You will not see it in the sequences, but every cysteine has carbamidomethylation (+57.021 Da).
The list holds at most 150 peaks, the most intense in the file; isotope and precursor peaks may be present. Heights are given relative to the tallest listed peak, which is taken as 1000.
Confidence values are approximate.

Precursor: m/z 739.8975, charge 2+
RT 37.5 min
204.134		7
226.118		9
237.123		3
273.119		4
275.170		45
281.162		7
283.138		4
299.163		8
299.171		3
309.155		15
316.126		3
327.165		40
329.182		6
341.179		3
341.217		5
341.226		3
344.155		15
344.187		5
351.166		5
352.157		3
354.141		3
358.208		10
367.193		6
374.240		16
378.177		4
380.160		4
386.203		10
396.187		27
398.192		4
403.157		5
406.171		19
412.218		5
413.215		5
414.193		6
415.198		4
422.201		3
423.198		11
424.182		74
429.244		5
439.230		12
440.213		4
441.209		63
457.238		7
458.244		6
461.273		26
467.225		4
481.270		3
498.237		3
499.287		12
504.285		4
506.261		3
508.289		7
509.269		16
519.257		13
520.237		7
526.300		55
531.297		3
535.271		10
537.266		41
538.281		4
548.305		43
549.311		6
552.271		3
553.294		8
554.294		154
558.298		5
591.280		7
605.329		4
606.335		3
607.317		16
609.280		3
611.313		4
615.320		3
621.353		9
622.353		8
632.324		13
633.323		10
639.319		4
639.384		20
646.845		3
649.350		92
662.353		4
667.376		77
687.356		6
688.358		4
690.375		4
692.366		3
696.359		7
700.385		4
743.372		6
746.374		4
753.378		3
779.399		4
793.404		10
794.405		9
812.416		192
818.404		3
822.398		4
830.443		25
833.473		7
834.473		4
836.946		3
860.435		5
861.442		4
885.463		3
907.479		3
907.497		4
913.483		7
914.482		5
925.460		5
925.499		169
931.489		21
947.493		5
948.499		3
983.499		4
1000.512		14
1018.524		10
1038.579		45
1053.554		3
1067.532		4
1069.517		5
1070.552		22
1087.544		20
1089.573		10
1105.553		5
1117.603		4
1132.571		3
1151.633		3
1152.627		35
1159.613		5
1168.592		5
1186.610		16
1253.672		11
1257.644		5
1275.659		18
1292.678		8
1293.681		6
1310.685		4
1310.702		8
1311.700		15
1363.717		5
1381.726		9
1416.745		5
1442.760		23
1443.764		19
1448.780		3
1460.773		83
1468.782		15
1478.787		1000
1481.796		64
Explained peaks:
- a4, 299.171
- b4-H2O, 309.155
- b4, 327.165
- b10-NH3++, 457.238
- b6, 554.294
- y13-H2O++, 646.845
- y9-H2O, 907.479
- y9, 925.499
- b11-H2O, 983.499
- y11, 1152.627
- y13-H2O, 1292.678
- y13-H2O 13C, 1293.681
- y13, 1310.702
- y14-H2O, 1363.717
- y14, 1381.726
- p, 1478.787
Candidate: PASAARASFAAFGVR - tentative, 60%
Neutral mass: 1477.780 Da
Probably co-isolated: QAIAADSALRPAEIPANFVADPKPAYTR (4+, m/z 739.15): y3 439.230, y5 607.317, y8 947.493, y10 1117.603

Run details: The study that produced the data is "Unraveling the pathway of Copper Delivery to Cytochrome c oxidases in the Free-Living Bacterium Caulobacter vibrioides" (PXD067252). The biological material was derived from Caulobacter vibrioides NA1000. Conditions of this sample: strain: NA1000; material: whole cells. The protease used was trypsin. Measurements were performed with timsTOF Pro as the instrument.